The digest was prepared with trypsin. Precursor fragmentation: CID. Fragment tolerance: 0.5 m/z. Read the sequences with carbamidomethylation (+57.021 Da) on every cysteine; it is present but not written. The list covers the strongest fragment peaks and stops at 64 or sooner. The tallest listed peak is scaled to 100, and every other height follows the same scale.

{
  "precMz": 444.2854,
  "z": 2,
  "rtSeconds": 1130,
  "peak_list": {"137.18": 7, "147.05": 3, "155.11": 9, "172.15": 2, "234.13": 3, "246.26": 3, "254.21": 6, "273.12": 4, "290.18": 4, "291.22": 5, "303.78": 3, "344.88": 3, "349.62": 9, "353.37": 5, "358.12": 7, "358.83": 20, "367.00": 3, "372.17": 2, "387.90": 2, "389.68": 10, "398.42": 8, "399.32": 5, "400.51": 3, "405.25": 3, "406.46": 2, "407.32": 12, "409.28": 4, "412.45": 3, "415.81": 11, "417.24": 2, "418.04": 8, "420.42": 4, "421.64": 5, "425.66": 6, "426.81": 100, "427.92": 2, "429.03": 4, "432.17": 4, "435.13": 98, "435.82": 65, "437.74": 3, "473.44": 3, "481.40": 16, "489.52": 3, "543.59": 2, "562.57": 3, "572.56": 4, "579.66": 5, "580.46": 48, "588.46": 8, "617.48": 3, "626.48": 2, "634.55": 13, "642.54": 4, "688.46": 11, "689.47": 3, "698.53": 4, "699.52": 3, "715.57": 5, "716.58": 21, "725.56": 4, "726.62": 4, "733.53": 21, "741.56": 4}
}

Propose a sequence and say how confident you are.
GNK(+8)VNIVK(+8) - confident, 99%

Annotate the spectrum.
- 435.13: precursor-H2O++
- 580.46: y5
- 716.58: y6
- 733.53: b7
- 358.83: y6++
- 481.40: y4
- 634.55: b6
- 407.32: b4
- 415.81: y7++
- 155.11: b2-NH3 or y1
- 137.18: y1-H2O
- 254.21: y2
- 291.22: b3-NH3
- 715.57: b7-H2O
- 290.18: b3-H2O
- 617.48: b6-NH3
- 172.15: b2

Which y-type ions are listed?
y2, y4, y5, y6 and y7.

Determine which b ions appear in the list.
b2, b4, b6 and b7.

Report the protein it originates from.
Dihydrolipoyl dehydrogenase (pdhD, P0A0E8), residues 109 to 116; the same sequence is also encoded elsewhere (other genes: 2).

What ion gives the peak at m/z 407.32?
m/z 407.32 represents b4, namely the first 4 residues (GNKV), charge 1+.